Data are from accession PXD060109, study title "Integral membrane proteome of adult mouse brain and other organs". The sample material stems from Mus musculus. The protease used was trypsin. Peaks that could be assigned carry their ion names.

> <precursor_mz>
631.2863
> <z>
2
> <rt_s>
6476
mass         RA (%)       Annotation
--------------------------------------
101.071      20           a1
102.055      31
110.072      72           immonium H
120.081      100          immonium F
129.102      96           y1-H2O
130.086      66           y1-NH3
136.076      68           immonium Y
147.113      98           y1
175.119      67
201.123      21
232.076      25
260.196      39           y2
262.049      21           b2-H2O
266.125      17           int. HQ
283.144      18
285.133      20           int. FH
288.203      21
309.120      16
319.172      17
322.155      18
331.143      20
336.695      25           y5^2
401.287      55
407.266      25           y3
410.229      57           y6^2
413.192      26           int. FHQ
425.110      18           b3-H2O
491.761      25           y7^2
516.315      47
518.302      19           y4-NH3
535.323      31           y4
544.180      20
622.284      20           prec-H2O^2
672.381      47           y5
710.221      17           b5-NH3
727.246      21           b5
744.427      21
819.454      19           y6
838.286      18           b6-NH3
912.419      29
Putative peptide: QC(+47.98)YFHQFLK - 0.90
Modifications: trioxidation on C2 | Precursor error: -1.3 ppm | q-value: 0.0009 | Taxon: Mus musculus | Residues the ladder does not order: Q1-C2